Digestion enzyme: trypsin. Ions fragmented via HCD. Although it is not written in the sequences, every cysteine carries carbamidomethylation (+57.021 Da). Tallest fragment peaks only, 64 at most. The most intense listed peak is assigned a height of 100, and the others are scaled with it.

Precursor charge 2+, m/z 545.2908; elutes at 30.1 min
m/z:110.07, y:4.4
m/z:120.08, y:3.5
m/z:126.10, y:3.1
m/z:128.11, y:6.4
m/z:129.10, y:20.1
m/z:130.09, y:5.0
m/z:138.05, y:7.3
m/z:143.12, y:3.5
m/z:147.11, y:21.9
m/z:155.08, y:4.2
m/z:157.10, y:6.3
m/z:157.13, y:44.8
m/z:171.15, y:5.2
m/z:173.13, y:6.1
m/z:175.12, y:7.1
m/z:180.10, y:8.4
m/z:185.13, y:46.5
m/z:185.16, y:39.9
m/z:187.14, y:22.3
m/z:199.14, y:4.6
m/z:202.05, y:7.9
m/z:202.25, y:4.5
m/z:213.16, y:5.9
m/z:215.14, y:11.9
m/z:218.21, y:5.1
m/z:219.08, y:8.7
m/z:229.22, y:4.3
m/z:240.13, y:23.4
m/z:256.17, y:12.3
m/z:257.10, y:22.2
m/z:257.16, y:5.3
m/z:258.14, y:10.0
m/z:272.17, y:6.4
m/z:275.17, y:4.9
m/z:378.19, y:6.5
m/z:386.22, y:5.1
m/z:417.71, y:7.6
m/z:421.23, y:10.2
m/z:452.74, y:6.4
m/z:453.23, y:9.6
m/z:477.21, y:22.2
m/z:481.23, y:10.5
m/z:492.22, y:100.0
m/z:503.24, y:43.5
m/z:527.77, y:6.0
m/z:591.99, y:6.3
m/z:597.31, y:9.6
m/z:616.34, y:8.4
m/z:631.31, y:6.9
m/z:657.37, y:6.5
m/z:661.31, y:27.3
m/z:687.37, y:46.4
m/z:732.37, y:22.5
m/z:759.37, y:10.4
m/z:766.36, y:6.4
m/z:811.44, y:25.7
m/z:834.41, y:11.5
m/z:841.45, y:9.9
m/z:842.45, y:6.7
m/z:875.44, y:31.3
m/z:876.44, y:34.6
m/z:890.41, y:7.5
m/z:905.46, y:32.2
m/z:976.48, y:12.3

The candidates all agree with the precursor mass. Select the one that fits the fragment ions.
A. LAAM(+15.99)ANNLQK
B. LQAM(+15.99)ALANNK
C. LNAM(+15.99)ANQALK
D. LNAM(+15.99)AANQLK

Option A: LAAM(+15.99)ANNLQK.

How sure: 99%
Fragment assignments: {"129.10": "y1-H2O", "130.09": "y1-NH3", "147.11": "y1", "157.13": "a2", "185.13": "b2", "256.17": "b3", "257.16": "y2-H2O", "258.14": "y2-NH3", "275.17": "y2", "417.71": "y7(2+)", "421.23": "y8-CH4SO(2+)", "453.23": "y8(2+)", "616.34": "y5", "687.37": "y6", "834.41": "y7", "841.45": "y8-CH4SO", "905.46": "y8", "976.48": "y9"}